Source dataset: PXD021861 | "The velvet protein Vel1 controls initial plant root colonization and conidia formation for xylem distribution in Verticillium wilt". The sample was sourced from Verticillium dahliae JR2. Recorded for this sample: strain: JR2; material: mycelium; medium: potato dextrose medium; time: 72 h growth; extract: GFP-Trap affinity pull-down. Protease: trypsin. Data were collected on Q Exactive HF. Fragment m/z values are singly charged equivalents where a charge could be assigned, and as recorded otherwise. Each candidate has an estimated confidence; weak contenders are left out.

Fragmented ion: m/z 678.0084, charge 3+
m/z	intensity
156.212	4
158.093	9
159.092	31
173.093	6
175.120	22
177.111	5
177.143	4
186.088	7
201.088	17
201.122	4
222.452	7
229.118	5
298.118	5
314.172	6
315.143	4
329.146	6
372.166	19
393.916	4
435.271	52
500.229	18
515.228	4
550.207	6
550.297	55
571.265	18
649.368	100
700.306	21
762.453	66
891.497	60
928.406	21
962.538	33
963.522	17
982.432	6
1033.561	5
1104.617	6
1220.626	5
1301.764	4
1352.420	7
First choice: NAWQAEIDAAAELVDFLR 0.99
Modified residues: none | Mass error: -1.4 ppm | Share of listed intensity explained: 90% | Bonds covered: 14 of 17 | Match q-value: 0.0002 | Observed mass: 2031.003 Da
Ions assigned: a2 158.093, imm. W 159.092, internal AE-CO 173.093, y1 175.120, b2 186.088, internal AE 201.088, internal ID-CO 201.122, internal ID 229.118, internal AEI 314.172, internal WQ 315.143, internal QAE 329.146, b3 372.166, y3 435.271, b4 500.229, internal WQAE 515.228, y4 550.297, b5 571.265, y5 649.368, b6 700.306, y6 762.453, y7 891.497, b8 928.406, y8 962.538, b9-NH3 982.432, y9 1033.561, y10 1104.617